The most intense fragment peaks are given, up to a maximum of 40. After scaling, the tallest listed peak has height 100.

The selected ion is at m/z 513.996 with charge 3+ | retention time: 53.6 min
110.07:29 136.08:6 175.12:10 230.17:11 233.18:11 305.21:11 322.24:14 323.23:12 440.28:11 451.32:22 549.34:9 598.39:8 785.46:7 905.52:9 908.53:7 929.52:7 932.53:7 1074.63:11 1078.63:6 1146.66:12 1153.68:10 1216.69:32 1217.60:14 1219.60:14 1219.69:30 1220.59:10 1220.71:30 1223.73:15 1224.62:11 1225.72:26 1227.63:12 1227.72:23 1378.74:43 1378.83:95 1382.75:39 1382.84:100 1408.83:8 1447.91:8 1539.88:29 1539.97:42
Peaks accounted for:
1539.97,precursor
451.32,y1
305.21,tag ion
136.08,imm. Y
Possible peptides:
  [TMTpro]-LGVGVYPVK[TMTpro], probability 55%
  anything else, probability 45%
Neutral mass: 1538.966 Da

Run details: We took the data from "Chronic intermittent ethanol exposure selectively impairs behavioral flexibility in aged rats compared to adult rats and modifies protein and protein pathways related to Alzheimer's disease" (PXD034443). The sample was obtained from Rattus norvegicus. Sample conditions: material: hippocampus; time: aged (70 weeks old at start); tmt mix: ethanol gavage and water gavage rats; fraction: 6. The digest was prepared with trypsin. Measured on Q Exactive HF.